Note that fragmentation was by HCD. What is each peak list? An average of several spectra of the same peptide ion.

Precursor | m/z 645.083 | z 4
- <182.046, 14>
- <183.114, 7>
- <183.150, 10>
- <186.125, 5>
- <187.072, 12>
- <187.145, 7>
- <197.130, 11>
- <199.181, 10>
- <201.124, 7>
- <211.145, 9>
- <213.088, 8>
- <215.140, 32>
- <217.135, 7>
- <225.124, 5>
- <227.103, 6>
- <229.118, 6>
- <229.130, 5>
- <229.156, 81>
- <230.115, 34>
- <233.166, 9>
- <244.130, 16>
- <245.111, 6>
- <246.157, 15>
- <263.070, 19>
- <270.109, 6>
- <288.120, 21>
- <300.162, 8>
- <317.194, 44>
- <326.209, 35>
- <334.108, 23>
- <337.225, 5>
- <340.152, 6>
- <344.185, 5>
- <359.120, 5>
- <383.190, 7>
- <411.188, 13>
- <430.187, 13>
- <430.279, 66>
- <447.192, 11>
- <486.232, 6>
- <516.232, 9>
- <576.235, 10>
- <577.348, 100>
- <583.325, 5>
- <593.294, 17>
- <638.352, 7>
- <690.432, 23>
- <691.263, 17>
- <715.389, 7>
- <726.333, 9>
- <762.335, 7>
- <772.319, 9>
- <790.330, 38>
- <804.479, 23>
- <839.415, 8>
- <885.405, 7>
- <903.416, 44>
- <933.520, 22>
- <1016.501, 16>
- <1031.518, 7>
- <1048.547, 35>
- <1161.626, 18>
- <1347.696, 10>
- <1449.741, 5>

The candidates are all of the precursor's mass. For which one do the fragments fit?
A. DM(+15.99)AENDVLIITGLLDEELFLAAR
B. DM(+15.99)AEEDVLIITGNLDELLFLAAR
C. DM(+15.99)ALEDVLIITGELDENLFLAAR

Answer: C

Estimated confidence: 0.99
Explained peaks: 187.072 [int(GE)]; 187.145 [int(IT-CO)]; 197.130 [int(IT-H2O)]; 201.124 [int(LD-CO)]; 215.140 [int(IT)]; 229.118 [int(LD)]; 229.130 [y2-NH3]; 246.157 [y2]; 263.070 [b2]; 270.109 [b3-CH4SO]; 288.120 [int(TGE)]; 300.162 [int(GEL)]; 317.194 [y3]; 334.108 [b3]; 359.120 [int(DEN)]; 383.190 [b4-CH4SO]; 430.279 [y4]; 447.192 [b4]; 576.235 [b5]; 577.348 [y5]; 690.432 [y6]; 691.263 [b6]; 726.333 [b7-CH4SO]; 762.335 [a7]; 772.319 [b7-H2O]; 790.330 [b7]; 804.479 [y7]; 839.415 [b8-CH4SO]; 885.405 [b8-H2O]; 903.416 [b8]; 933.520 [y8]; 1016.501 [b9]; 1031.518 [y9-NH3]; 1048.547 [y9]; 1161.626 [y10]; 1347.696 [y12]